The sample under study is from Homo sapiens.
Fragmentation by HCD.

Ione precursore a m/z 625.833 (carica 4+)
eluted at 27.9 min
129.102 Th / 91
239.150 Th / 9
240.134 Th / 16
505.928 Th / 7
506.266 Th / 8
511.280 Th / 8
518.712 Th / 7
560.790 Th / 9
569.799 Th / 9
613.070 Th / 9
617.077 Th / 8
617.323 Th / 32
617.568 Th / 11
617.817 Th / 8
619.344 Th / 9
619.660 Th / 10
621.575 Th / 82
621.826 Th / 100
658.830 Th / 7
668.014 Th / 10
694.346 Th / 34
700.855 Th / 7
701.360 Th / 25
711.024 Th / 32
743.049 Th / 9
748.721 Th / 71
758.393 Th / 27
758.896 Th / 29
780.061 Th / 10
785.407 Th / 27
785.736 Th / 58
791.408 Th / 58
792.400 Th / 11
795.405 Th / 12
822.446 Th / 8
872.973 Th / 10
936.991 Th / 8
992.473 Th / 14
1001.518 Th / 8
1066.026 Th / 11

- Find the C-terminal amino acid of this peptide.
  It is arginine (R).

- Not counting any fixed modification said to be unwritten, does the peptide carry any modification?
  No, there is none to report.

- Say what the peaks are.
  621.826 is precursor-NH3++++ 13C, 621.575 is precursor-NH3++++, 748.721 is y18+++, 791.408 is y19+++, 694.346 is y11++, 711.024 is y17+++, 758.896 is y12++ 13C, 785.407 is b13++, 758.393 is y12++, 240.134 is b2-NH3, 1066.026 is y17++, 872.973 is y14++, 668.014 is y16+++, 239.150 is b2-H2O, 1001.518 is y16++, 822.446 is y13++, 506.266 is y12+++ 13C, 936.991 is y15++, 658.830 is y10++, 505.928 is y12+++

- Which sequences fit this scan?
  KQIEEQTKKAQQELEEQTRR
Confidence: 0.99